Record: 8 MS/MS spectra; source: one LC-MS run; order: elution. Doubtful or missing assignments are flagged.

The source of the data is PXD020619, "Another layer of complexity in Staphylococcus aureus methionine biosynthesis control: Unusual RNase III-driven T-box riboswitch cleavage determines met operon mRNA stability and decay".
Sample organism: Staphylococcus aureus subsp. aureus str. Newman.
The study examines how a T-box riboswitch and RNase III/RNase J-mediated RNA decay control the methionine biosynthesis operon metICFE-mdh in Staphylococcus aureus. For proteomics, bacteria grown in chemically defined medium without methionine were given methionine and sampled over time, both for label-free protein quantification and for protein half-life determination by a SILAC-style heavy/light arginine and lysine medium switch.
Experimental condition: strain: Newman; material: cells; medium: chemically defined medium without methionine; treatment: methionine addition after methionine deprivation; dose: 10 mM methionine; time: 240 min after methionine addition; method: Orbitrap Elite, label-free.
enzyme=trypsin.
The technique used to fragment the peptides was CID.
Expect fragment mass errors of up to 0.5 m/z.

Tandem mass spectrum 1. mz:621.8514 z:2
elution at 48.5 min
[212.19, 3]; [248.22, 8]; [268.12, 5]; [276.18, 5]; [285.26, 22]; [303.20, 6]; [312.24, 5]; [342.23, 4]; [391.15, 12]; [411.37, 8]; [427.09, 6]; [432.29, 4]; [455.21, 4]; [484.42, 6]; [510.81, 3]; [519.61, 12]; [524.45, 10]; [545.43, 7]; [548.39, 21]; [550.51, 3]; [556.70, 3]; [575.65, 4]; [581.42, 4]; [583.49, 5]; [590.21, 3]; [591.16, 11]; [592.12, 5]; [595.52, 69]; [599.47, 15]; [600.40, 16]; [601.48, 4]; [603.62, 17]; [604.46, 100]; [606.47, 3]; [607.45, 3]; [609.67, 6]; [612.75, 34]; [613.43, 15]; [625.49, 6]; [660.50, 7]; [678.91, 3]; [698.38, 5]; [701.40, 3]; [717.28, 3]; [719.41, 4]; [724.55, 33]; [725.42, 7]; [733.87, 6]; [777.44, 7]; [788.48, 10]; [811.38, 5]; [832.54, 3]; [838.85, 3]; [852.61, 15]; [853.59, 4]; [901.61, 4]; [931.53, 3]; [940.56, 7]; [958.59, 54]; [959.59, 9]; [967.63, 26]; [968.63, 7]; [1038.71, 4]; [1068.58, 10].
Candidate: [Carbamidomethyl]-FADKVTIVHR
Confidence: 0.55
Alternative assignments: something else [0.45]
Fragment assignments:
prec-H2O++	612.75
y6+	724.55
y8+	967.63
b5-H2O+	600.40
y7+	852.61
b3+	391.15
y4+	524.45
b9+	1068.58
a2+	248.22
y3+	411.37
y8+ iso1	968.63
y6+ iso1	725.42
y8++	484.42
y5+	625.49
y2+	312.24
b2+	276.18
b6+	719.41
y7+ iso1	853.59
y9+	1038.71
b7+	832.54
b6-H2O+	701.40
b8+	931.53

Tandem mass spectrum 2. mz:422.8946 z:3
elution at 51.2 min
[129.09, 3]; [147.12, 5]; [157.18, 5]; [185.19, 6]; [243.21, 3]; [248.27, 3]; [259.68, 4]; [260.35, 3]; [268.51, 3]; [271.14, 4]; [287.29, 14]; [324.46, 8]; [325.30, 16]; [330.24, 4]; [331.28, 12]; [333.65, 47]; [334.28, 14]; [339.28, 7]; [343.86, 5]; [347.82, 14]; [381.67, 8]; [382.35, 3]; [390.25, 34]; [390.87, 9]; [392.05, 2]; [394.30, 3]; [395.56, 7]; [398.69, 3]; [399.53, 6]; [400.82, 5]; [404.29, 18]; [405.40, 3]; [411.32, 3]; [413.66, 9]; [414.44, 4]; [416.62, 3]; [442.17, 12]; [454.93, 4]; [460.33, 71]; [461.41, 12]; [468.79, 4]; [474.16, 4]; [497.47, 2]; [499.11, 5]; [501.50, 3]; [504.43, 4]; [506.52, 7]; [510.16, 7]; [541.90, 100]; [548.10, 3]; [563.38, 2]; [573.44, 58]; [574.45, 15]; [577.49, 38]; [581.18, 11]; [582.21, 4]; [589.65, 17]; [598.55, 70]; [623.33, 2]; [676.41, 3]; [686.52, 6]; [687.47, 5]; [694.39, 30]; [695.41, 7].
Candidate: AN[Deamidated]HEQIIEAIK
Confidence: 0.75
Alternative assignments: ANHEQ[Deamidated]IIEAIK [0.20]
The site of the modification is ambiguous.
Fragment assignments (best match):
y4+	460.33
y10++	598.55
y5+	573.44
b6+	694.39
b7++	404.29
y5+ iso1	574.45
b6++	347.82
y5++	287.29
y3+	331.28
y4+ iso1	461.41
b5+	581.18
b6+ iso1	695.41
y6+	686.52
y1+	147.12
y6++	343.86
b5+ iso1	582.21
b8++	468.79
b6-H2O+	676.41
y2-NH3+	243.21
y2+	260.35

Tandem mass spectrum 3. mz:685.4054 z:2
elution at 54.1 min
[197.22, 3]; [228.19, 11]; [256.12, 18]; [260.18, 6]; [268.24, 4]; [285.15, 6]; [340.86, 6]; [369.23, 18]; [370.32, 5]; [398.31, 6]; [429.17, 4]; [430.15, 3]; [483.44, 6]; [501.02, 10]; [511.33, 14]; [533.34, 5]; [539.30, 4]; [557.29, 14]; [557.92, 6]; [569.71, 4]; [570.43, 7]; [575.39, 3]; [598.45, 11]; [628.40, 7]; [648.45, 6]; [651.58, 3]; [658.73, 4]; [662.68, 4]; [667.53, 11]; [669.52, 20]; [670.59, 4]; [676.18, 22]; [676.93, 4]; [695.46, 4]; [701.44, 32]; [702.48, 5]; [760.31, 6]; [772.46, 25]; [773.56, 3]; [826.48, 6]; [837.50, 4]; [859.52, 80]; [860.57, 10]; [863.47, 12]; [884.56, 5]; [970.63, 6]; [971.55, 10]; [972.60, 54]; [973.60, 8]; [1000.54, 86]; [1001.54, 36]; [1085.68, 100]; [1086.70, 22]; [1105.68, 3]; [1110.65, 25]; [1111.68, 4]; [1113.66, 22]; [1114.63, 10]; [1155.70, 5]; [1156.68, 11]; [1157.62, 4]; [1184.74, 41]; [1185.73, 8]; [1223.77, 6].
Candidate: K[Carbamidomethyl]VLISAPATGDLK
Confidence: 0.55
Alternative assignments: [Carbamidomethyl]-KVLISAPATGDLK [0.30]
The site of the modification is ambiguous.
Fragment assignments (best match):
y11+	1085.68
y9+	859.52
y10+	972.60
y12+	1184.74
y7+	701.44
b11+	1110.65
y8+	772.46
y11+ iso1	1086.70
b6+	669.52
b4+	511.33
b5+	598.45
y9+ iso1	860.57
y12+ iso1	1185.73
y10+ iso1	973.60
a5+	570.43
y2+	260.18
b2+	285.15
b3+	398.31
a4+	483.44
b12+	1223.77
y7+ iso1	702.48
y5+	533.34
b2-NH3+	268.24
b6+ iso1	670.59
b11+ iso1	1111.68
b8+	837.50
y8+ iso1	773.56
b6-H2O+	651.58

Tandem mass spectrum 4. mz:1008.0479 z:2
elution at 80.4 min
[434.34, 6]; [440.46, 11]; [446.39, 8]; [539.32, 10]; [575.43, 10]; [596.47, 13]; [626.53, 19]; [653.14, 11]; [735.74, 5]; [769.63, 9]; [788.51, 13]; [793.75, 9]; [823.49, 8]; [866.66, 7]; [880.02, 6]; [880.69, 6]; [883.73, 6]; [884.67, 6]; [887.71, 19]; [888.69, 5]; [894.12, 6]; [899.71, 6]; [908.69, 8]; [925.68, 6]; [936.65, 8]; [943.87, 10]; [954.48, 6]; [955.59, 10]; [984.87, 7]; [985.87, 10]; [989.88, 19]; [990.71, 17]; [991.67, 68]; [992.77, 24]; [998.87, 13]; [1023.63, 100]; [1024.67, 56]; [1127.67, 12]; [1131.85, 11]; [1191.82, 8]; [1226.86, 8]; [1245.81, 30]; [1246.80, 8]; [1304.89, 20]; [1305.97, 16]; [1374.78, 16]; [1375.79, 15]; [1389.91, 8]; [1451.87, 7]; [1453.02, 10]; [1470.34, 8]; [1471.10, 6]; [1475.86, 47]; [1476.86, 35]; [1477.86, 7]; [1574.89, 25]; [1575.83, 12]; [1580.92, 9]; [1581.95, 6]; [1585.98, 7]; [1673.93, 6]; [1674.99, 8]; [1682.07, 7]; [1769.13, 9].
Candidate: KVLVVTENEDVNVELSAR picked at isotope +1
Confidence: 0.99
Share of listed intensity explained: 39% | Bonds covered: 14 of 17 | Residues the ladder does not order: E9-D10, N12-V13, A17-R18
Fragment assignments:
y13+	1475.86
y13+ iso1	1476.86
y11+	1245.81
y14+	1574.89
y8+	887.71
y12+	1374.78
y12+ iso1	1375.79
prec-H2O++	998.87
y7+	788.51
y14+ iso1	1575.83
b10+	1127.67
y10+	1131.85
b4+	440.46
y5+	575.43
y17++	943.87
b16+	1769.13
b7+	769.63
y11+ iso1	1246.80
b11+	1226.86
y4+	446.39
b8-NH3+	866.66
b15+	1682.07
y15+	1673.93
y16++	894.12
b8+	883.73
y8+ iso1	888.69

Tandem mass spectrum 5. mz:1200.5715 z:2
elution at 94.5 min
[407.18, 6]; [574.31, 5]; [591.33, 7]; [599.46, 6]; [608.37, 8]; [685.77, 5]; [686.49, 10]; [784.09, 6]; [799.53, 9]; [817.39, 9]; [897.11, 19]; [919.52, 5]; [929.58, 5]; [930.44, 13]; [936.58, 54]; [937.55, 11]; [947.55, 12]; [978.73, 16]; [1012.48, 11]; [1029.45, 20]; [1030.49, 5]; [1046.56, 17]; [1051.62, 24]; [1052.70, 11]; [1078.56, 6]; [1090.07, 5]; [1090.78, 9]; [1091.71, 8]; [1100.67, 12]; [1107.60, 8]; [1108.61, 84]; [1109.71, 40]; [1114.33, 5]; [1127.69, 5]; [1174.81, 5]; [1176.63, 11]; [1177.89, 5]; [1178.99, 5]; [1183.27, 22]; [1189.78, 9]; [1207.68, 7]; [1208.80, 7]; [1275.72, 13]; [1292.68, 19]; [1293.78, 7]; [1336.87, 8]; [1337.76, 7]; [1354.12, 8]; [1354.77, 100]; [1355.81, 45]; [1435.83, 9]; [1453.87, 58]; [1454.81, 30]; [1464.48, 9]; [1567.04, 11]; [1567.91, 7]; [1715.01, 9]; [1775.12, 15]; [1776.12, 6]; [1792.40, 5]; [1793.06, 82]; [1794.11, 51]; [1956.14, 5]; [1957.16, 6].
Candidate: NSNEYPEIVFVGN[Deamidated]HLSSTYTK
Confidence: 0.98
Precursor mass error: +0.1 ppm | Share of listed intensity explained: 82% | Bonds covered: 13 of 20 | Residues the ladder does not order: N1-E4, P6-E7, S17-T20
Fragment assignments:
y12+	1354.77
y10+	1108.61
y16+	1793.06
y13+	1453.87
y8+	936.58
y16+ iso1	1794.11
y12+ iso1	1355.81
y10+ iso1	1109.71
y13+ iso1	1454.81
y9+	1051.62
b9-NH3+	1029.45
b11+	1292.68
y16++	897.11
b9+	1046.56
y17++	978.73
b11-NH3+	1275.72
b8-NH3+	930.44
b8+	947.55
b10-NH3+	1176.63
y8+ iso1	937.55
y14+	1567.04
y9+ iso1	1052.70
y6+	686.49
y11-H2O+	1189.78
y7+	799.53
b7-NH3+	817.39
b15+	1715.01
y13-H2O+	1435.83
b5+	608.37
b5-NH3+	591.33
y11+	1207.68
b11+ iso1	1293.78
y14+ iso1	1567.91
y17+ iso1	1957.16
y14++	784.09
y5+	599.46
b9-NH3+ iso1	1030.49
b20++	1127.69
y17+	1956.14
b8-H2O+	929.58

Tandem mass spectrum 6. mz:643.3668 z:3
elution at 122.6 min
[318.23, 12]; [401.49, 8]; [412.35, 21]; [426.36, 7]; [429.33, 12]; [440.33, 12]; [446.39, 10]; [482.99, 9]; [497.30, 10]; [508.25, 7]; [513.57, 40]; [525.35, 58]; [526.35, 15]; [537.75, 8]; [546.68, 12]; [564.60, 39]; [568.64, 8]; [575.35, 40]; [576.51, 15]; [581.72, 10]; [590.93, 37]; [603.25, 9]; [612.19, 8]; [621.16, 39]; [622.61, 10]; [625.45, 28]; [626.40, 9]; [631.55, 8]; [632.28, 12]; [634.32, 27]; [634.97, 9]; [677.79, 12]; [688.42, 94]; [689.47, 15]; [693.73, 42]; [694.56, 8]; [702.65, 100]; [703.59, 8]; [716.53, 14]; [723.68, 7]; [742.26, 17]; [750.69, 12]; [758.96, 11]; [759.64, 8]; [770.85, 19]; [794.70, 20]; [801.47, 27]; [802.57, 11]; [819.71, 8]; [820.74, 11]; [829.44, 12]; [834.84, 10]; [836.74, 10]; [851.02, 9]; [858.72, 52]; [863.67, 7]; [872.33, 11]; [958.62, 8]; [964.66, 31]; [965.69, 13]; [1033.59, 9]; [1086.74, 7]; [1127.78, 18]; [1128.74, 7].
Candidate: unknown

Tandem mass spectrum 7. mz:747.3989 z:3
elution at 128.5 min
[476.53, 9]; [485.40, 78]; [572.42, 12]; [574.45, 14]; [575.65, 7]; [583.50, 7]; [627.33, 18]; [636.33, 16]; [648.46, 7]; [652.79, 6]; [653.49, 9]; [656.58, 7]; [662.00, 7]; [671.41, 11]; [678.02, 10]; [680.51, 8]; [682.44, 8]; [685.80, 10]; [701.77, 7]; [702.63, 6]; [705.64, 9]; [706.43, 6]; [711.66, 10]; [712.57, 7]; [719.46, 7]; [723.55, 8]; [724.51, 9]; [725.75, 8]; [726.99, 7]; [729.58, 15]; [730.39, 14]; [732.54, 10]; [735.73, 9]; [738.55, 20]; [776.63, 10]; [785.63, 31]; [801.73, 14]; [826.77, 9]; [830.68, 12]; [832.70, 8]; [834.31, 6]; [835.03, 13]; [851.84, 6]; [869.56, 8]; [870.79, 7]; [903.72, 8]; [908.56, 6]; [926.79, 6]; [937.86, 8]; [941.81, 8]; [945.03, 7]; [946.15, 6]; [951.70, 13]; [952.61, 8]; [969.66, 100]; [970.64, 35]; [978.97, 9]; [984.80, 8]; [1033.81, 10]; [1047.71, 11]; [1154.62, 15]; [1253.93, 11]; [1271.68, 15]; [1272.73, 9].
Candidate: SIEEIVAN[Deamidated]LDSVPANIQTAVR
Confidence: 0.75
Alternative assignments: SIEEIVANLDSVPAN[Deamidated]IQTAVR [0.05]; something else [0.20]
The site of the modification is ambiguous.
Fragment assignments (best match):
y9+	969.66
y9++	485.40
y15++	785.63
b12++ or y12++	636.33
b12+	1271.68
b11-H2O+	1154.62
y5+	574.45
y16++	835.03
y9-H2O+	951.70
b5+	572.42
b6+	671.41
y15-H2O++	776.63
b14-H2O++	711.66
b20++	1033.81
b7-H2O+	724.51
b6-H2O+	653.49
b12+ iso1	1272.73
y5+ iso1	575.65

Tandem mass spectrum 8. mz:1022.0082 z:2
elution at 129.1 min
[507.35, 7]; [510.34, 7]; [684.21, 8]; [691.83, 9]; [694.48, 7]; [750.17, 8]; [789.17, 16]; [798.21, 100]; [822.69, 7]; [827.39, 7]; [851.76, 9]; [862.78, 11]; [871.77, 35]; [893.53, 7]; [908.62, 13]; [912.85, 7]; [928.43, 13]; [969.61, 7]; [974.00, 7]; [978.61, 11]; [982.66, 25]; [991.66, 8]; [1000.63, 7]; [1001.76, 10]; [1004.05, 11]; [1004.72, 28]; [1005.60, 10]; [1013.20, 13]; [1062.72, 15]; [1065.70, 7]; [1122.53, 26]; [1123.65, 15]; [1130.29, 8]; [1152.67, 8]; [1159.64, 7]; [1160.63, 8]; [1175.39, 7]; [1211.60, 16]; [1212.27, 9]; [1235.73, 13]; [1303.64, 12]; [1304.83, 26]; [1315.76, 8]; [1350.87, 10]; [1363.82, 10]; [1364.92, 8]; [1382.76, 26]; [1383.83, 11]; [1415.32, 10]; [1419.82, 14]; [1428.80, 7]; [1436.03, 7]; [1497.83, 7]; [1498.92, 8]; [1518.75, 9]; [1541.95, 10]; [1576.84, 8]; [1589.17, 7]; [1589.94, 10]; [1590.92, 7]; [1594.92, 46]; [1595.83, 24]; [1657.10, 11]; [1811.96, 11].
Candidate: STIFPN[Deamidated]FIGHTFAVYDGR
Confidence: 0.99
Precursor mass error: +5.9 ppm | Share of listed intensity explained: 49% | Bonds covered: 11 of 17 | Residues the ladder does not order: S1-I3, H10-T11, A13-V14, Y15-D16, G17-R18
Fragment assignments:
y14++	798.21
y14+	1594.92
y15++	871.77
y12+	1382.76
y10+	1122.53
y14+ iso1	1595.83
y10+ iso1	1123.65
y11+	1235.73
y8+ or y16++	928.43
prec-H2O++	1013.20
b16+	1811.96
b9+	978.61
y12+ iso1	1383.83
b12+	1363.82
y14-H2O+	1576.84
b12+ iso1	1364.92
y13+ iso1	1498.92
y4+	510.34
y9+	1065.70
y7+	827.39
y13+	1497.83
a8+	893.53
y17-H2O++	969.61